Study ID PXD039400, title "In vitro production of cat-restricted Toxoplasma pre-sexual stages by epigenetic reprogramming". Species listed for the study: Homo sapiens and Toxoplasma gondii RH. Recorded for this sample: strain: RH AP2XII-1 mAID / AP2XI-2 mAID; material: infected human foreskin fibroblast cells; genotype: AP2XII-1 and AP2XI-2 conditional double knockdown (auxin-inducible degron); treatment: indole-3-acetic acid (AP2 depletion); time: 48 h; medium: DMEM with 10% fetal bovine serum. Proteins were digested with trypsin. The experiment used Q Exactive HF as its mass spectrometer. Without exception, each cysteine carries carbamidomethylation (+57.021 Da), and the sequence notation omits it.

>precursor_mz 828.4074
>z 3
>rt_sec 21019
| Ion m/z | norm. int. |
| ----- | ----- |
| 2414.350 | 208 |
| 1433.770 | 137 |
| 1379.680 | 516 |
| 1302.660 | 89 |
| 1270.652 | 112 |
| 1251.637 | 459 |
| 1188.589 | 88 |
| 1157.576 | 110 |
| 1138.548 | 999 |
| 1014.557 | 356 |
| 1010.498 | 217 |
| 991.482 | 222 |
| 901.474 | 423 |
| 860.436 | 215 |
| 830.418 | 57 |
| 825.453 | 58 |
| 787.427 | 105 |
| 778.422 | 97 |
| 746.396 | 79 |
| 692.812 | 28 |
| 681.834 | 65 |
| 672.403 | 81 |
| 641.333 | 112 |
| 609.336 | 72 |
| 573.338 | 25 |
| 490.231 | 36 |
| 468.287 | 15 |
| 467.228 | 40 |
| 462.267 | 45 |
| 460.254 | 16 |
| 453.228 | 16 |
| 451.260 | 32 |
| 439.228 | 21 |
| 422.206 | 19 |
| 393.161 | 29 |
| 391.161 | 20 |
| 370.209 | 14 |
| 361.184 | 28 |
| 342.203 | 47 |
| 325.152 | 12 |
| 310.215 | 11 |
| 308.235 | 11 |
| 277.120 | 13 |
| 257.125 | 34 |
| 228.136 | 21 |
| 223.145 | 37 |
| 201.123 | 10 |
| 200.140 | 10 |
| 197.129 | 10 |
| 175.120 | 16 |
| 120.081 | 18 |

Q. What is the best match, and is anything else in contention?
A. AANLNMFENVQIFMNHFSTVR
P(correct): 0.99
Other possibilities: -

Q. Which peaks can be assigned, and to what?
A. 1138.548 y9, 1379.680 y11, 1251.637 y10, 991.482 y8, 860.436 y7, 746.396 y6, 609.336 y5, 681.834 y11-NH3^2, 462.267 y4, 467.228 b5-NH3, 490.231 FENV internal, 257.125 b3, 393.161 NMF internal, 228.136 NL internal, 391.161 FEN internal, 422.206 y7-NH3^2, 120.081 Imm-F, 175.120 y1, 370.209 b4, 277.120 FE internal, 200.140 NL-CO internal, 201.123 TV internal

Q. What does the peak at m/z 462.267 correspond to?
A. It is y4 at m/z 462.267: the last 4 residues (STVR), charge 1+.

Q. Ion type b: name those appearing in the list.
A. b3 and b4.

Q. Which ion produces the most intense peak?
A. The identity of the m/z 1138.548 peak is y9: the last 9 residues (FMNHFSTVR), charge 1+.